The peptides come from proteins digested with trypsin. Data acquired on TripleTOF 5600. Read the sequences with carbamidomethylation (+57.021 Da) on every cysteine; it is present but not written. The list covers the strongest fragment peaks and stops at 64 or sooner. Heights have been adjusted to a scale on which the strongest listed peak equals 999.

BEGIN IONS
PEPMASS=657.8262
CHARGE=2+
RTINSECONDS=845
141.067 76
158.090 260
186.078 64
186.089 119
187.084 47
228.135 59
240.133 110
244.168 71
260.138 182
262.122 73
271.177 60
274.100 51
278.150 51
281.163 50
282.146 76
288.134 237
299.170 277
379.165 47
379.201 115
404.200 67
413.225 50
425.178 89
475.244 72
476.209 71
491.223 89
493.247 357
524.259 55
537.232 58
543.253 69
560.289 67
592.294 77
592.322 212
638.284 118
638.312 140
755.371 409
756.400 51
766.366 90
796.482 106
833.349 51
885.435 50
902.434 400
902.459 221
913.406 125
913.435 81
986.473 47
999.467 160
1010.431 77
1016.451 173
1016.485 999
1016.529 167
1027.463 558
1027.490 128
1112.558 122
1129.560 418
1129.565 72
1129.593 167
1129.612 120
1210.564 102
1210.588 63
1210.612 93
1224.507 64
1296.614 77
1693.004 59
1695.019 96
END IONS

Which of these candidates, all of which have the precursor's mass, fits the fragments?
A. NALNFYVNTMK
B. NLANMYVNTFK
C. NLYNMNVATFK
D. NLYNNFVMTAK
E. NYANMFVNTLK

A fits best. b and y ions matched in the spectrum: 11 for A, 4 for B, 1 for C, 2 for D and 0 for E.

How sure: very high, 99%
Peak identities:
158.090 a2+
186.089 b2+
228.135 int(LN)
271.177 a3+
278.150 y2+
281.163 b3-H2O+
282.146 b3-NH3+
299.170 b3+
379.201 y3+
476.209 y4-NH3+
493.247 y4+
543.253 b5-NH3+
560.289 b5+
592.294 y10-NH3++
592.322 y5+
755.371 y6+
902.434 y7+
999.467 y8-NH3+
1016.485 y8+
1112.558 y9-NH3+
1129.565 y9+